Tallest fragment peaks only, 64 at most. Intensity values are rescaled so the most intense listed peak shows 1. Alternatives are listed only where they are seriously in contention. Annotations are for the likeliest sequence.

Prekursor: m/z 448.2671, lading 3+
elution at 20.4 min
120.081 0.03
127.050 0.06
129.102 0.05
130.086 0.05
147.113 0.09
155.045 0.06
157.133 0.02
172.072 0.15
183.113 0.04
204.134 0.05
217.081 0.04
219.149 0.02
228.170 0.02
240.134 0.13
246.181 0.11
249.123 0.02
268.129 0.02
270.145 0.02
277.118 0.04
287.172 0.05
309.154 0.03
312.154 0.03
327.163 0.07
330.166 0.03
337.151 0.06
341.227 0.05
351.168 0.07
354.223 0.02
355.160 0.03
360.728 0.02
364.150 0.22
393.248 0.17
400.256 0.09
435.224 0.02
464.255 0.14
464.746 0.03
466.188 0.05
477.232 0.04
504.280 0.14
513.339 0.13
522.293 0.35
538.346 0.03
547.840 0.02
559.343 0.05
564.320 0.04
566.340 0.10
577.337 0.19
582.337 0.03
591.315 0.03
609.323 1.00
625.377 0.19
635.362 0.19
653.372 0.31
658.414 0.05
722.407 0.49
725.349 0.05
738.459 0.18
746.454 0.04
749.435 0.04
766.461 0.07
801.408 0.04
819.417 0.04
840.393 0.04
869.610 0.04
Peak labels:
  147.11 y1 +K
  204.13 y2 +G
  351.17 y3 +M(+15.99)
  464.26 y4 +L
  577.34 y5 +I
  341.23 b3 +ALR
  566.34 b5 +PQ
  653.37 b6 +S
  766.46 b7 +I
  129.10 y1-H2O
  130.09 y1-NH3
  287.17 y3-CH4SO
  400.26 y4-CH4SO
  513.34 y5-CH4SO
  635.36 b6-H2O
  749.44 b7-NH3
  157.13 a2
  538.35 a5
  625.38 a6
  738.46 a7
Suggested sequence: ALRPQSIILM(+15.99)GK
Certainty: 0.99
Also possible: none
Modifications: oxidation on M10; Elemental formula: C59H107N17O16S; Precursor mass error: -0.6 ppm; From protein: 60S acidic ribosomal protein P0 (PPAR00522_LOCUS22097, A0A7S0YXH1); Measured neutral mass: 1341.779 Da

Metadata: Source species: Polytomella sp. SAG 198.80. Enzyme used for proteolysis: trypsin. Note that the instrument was Q Exactive HF.